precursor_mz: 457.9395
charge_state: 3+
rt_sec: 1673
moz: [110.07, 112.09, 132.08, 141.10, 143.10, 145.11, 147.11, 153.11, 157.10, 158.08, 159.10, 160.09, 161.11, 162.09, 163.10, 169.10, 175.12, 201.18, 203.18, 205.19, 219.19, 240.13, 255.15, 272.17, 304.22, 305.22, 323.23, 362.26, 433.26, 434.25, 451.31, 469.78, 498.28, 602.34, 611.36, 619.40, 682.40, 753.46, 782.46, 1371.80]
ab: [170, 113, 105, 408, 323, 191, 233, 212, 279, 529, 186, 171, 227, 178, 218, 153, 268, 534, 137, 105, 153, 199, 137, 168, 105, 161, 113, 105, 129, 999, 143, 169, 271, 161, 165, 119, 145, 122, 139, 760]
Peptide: (itraq8)-EPAAAISRPR
Confidence: 90%
Modifications: an iTRAQ 8-plex tag on the N-terminus
Error: +2.2 ppm
Explained intensity: 37%
Protein: Drebrin-like protein (DBNL, Q9UJU6)
Neutral mass: 1370.797 Da
Order taken from the database: P2-A3, A4-R8
Marked peaks: imm. R-NH3 112.09; y1 175.12; int. PAA 240.13; y2 272.17; b1 434.25; y9++ 469.78; y4-NH3 498.28; b3 602.34; y5-NH3 611.36; y6-NH3 682.40; precursor 1371.80

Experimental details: Source species: Homo sapiens. The proteins were cleaved with trypsin. The instrument used was TripleTOF 5600.